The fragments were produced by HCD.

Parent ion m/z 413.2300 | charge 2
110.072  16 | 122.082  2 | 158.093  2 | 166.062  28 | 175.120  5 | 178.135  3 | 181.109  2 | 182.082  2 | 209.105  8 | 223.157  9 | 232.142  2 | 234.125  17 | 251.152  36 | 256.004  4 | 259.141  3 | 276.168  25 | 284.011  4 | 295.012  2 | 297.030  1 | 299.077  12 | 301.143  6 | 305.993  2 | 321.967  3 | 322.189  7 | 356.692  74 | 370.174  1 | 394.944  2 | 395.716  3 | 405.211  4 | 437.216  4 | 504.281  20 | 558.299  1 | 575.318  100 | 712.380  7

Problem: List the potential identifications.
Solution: IHAVETR [90%]

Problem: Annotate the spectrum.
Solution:
| m/z | ion |
|---|---|
| 110.072 | immonium H |
| 158.093 | y1-NH3+ |
| 175.120 | y1+ |
| 181.109 | int(HA-CO) |
| 209.105 | int(HA) |
| 223.157 | a2+ |
| 251.152 | b2+ |
| 259.141 | y2-NH3+ |
| 276.168 | y2+ |
| 322.189 | b3+ |
| 356.692 | y6++ |
| 405.211 | y3+ |
| 437.216 | int(HAVE) |
| 504.281 | y4+ |
| 575.318 | y5+ |
| 712.380 | y6+ |